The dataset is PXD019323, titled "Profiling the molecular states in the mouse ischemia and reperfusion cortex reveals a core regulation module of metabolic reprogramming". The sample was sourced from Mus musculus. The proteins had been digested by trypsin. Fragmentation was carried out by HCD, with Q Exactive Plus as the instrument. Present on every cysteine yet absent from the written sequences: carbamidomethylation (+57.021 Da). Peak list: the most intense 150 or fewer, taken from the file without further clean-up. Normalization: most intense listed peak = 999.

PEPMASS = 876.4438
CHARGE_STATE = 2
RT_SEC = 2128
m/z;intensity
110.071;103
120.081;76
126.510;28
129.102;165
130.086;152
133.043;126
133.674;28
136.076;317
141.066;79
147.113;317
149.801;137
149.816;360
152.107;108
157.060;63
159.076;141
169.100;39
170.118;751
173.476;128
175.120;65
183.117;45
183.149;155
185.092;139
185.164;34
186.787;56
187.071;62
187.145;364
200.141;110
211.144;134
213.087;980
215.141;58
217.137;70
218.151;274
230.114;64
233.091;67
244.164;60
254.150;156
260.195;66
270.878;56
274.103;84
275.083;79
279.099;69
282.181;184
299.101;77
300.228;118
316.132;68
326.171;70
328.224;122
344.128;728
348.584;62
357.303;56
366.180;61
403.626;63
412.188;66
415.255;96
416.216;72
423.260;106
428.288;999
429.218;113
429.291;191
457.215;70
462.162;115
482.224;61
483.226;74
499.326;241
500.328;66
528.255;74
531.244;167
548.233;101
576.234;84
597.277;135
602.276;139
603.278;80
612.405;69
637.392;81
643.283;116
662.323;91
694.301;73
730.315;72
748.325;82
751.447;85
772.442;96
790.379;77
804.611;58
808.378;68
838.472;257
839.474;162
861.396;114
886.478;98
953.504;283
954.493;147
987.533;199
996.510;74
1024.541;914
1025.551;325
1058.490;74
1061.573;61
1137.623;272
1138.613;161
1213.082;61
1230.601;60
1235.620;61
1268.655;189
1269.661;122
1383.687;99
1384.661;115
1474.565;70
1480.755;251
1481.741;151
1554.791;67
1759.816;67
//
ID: GTIPDMIADSNK(+86.04)YIK (prob. 90%)
Mods: hydroxyisobutyrylation on K12; Calculated mass: 1750.8811 Da; Mass error: -4.6 ppm; Share of listed intensity explained: 37%; Bond coverage: 13 of 14; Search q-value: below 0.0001; Species: Mus musculus; Measured neutral mass: 1750.873 Da
Peak labels: 147.113 = y1 | 260.195 = y2 | 423.260 = y3 | 637.392 = y4 | 751.447 = y5 | 838.472 = y6 | 953.504 = y7 | 1024.541 = y8 | 1137.623 = y9 | 1268.655 = y10 | 1383.687 = y11 | 1480.755 = y12 | 159.076 = b2 | 129.102 = y1-H2O | 130.086 = y1-NH3 | 141.066 = b2-H2O | 254.150 = b3-H2O | 597.277 = b6-H2O | 244.164 = a3 | 274.103 = internal-ADS | 326.171 = internal-IPD | 344.128 = internal-PDM | 416.216 = internal-SNK(+86.04) | 457.215 = internal-IPDM | 528.255 = internal-PDMIA | 531.244 = internal-DSNK(+86.04) | 643.283 = internal-PDMIAD | 136.076 = imm Y | 839.474 = y6 13C | 1025.551 = y8 13C | 1269.661 = y10 13C